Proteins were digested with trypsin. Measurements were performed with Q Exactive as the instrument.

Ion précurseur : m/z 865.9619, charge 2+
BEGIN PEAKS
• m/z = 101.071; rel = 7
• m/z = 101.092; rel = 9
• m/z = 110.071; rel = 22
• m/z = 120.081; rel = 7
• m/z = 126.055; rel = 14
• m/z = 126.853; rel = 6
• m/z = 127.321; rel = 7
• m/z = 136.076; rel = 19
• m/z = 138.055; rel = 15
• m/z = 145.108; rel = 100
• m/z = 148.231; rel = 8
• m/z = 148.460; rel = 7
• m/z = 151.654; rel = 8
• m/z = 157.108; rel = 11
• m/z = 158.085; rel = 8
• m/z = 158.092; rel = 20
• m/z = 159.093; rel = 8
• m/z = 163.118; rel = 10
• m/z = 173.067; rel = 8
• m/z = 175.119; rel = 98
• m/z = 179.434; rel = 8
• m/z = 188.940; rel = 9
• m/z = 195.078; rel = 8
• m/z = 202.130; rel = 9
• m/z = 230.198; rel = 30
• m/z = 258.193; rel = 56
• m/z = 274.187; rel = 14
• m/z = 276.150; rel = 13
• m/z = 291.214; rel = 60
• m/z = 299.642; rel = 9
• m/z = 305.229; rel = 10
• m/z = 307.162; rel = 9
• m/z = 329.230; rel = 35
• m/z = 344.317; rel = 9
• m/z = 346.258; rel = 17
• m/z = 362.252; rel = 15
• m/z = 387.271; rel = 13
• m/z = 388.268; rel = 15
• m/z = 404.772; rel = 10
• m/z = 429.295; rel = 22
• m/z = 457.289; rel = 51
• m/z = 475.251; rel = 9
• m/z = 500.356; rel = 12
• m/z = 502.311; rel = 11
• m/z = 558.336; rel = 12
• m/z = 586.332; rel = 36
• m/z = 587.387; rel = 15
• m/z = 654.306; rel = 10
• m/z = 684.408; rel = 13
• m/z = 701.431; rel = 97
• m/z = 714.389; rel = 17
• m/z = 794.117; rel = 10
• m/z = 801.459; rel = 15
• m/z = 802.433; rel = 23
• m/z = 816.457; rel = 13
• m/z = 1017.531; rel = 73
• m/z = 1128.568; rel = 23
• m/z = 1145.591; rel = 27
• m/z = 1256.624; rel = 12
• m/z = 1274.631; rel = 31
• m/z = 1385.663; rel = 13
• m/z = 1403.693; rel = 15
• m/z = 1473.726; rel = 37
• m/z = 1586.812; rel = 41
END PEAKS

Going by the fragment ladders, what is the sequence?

The precursor at m/z 865.9619, charge 2+, has a neutral mass of 1729.909 Da.

y series | from C-terminus | start H2O + H+ (19.018):
y1 175.119: +156.101 = R
y2 274.187: +99.068 = V
y3 387.271: +113.084 = L/I
y4 500.356: +113.085 = L/I
y5 587.387: +87.031 = S
y6 701.431: +114.044 = N
y7 816.457: +115.026 = D
y 1017.531: +201.074 = possibly N + S
y 1145.591: +128.060 = Q
y 1274.631: +129.040 = E
y 1473.726: +199.095 = possibly A + Q
Mass difference, last y ion to MH+: 257.19 = L/I with the terminal +144.10

b fragments, read from the N-terminus, starting with one proton (1.007):
b1 258.193: +257.186 = L/I with the terminal +144.10
b2 329.230: +71.037 = A
b3 457.289: +128.059 = Q
b4 586.332: +129.043 = E
b5 714.389: +128.057 = Q

Combined: [+144.1021]-LAQEQ{201.074}DNSLLVR. These steps give only the mass of each gap. L stands for leucine or isoleucine, which have the same mass.

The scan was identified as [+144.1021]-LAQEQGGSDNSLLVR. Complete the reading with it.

The gap of 201.074 is GGS, calculated 201.075.
Its calculated mass is 1729.908 Da, and the precursor gives 1729.909.

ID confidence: 99%
Fragment assignments: 101.071: imm. Q, 145.108: cleaved tag, 157.108: y1-H2O, 158.092: y1-NH3, 175.119: y1, 230.198: a1, 258.193: b1, 274.187: y2, 329.230: b2, 387.271: y3, 429.295: a3, 457.289: b3, 500.356: y4, 558.336: a4, 586.332: b4, 587.387: y5, 684.408: y6-NH3, 701.431: y6, 714.389: b5, 816.457: y7, 1017.531: y10, 1128.568: y11-NH3, 1145.591: y11, 1256.624: y12-H2O, 1274.631: y12, 1385.663: y13-NH3, 1473.726: y14